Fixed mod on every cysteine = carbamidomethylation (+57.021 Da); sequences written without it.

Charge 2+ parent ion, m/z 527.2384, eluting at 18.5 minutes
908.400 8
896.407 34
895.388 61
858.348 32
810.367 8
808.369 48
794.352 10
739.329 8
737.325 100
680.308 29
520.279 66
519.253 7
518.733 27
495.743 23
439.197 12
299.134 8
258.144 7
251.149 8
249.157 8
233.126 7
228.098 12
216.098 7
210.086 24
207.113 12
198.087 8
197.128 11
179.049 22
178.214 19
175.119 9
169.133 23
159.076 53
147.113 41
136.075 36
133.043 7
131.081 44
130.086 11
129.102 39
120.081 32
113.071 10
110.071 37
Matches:
#1 GTSAGCPFEK | very high
Modifications: only the fixed ones
Formula: C44H68N12O16S
Theoretical neutral mass: 1052.4597 Da
Precursor error: +2.4 ppm
Explained intensity: 67%
Residues whose order the peaks leave open: G1-T2, P7-E9
Annotated peaks: 147.113 [y1] | 520.279 [y4] | 680.308 [y5] | 737.325 [y6] | 808.369 [y7] | 895.388 [y8] | 159.076 [b2] | 129.102 [y1-H2O] | 130.086 [y1-NH3] | 258.144 [y2-H2O] | 439.197 [y8-H2O²⁺] | 228.098 [b3-H2O] | 299.134 [b4-H2O] | 131.081 [a2] | 518.733 [precursor-NH3²⁺] | 198.087 [int SAG-H2O] | 216.098 [int SAG] | 120.081 [immonium F] | 133.043 [immonium C(cam)] | 896.407 [y8 isotope]

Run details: The sample: run type: standard; material: synthetic tryptic peptide pool. Fragment spectra were generated by HCD and measured on Orbitrap Fusion ETD. Source: synthetic peptides.